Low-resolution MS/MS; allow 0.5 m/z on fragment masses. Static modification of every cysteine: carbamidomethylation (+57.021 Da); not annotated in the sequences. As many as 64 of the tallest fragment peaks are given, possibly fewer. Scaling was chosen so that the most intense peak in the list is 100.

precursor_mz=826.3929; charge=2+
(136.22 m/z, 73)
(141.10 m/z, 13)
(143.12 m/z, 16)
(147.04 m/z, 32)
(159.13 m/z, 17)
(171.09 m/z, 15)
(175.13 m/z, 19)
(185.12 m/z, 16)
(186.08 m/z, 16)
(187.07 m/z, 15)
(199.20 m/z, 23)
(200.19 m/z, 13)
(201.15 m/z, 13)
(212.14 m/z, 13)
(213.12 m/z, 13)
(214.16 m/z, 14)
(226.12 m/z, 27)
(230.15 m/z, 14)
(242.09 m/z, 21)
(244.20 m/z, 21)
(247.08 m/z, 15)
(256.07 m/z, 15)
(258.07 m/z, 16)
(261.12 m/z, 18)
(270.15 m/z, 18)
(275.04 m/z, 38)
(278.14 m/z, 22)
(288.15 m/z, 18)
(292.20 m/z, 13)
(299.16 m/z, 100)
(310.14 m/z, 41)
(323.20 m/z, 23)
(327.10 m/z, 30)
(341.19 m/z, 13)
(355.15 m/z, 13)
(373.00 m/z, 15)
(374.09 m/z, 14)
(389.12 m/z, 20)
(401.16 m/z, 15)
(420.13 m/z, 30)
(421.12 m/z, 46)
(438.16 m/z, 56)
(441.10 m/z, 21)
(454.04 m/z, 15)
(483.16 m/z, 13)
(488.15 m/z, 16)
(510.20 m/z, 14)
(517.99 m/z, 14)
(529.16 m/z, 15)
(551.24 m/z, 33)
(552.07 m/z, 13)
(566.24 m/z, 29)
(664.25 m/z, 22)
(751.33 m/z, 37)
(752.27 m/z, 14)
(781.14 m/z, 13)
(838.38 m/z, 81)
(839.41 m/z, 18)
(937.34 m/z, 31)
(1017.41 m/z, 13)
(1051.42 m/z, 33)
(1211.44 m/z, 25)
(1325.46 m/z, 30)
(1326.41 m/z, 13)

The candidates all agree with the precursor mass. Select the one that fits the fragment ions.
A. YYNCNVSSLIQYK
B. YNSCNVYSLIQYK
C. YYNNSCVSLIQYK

It's A: YYNCNVSSLIQYK. b and y ions that find a matching peak: 14 for A, 7 for B and 10 for C.

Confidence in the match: very strong
Marked peaks: 147.04 is y1; 310.14 is y2; 438.16 is y3; 551.24 is y4; 664.25 is y5; 751.33 is y6; 838.38 is y7; 937.34 is y8; 1051.42 is y9; 1211.44 is y10; 327.10 is b2; 441.10 is b3; 421.12 is y3-NH3; 299.16 is a2; 420.13 is y3-H2O or y7++; 1325.46 is y11 or b11-NH3; 552.07 is y4 isotope; 752.27 is y6 isotope; 839.41 is y7 isotope